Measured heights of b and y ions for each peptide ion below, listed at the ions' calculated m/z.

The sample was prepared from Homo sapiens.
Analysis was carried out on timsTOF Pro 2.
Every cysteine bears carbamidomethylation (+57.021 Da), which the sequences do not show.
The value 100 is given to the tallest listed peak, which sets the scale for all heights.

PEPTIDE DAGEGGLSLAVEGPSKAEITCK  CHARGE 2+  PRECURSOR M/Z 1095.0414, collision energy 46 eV
307.143 76 y_2
650.318 41 y_5
687.294 16 b_8
721.355 67 y_6
800.378 16 b_9
849.450 62 y_7
970.484 63 b_11
1033.535 16 y_9
1090.556 40 y_10
1099.527 36 b_12
1156.548 54 b_13
1219.599 33 y_11
1389.704 100 y_13

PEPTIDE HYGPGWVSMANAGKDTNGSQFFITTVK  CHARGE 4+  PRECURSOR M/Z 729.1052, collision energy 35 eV
301.130 22 b_2
349.656 90 b_6^2+
354.718 59 y_6^2+
448.277 65 y_4
512.225 21 b_5
561.361 100 y_5
636.285 32 b_12^2+
698.305 88 b_6
708.429 56 y_6
786.357 20 b_15^2+
797.373 48 b_7
855.497 63 y_7
884.405 34 b_8
983.556 18 y_8
1015.445 61 b_9
1070.588 12 y_9
1086.483 9 b_10
1127.609 20 y_10
1200.526 9 b_11
1328.584 19 b_13

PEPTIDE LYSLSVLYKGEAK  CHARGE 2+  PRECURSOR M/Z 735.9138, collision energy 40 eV
277.155 56 b_2
404.214 16 y_4
477.271 86 b_4
532.309 32 y_5
663.371 100 b_6
695.372 100 y_6
808.456 94 y_7
907.525 17 y_8
994.557 62 y_9
1107.641 43 y_10
1194.673 17 y_11

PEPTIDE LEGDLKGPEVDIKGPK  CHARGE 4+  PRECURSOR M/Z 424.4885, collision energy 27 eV
244.166 29 y_2
301.187 43 y_3
415.182 62 b_4
429.282 100 y_4
491.782 16 y_9^2+
657.393 26 y_6
756.461 13 y_7
885.504 46 y_8
982.557 30 y_9
1039.578 33 y_10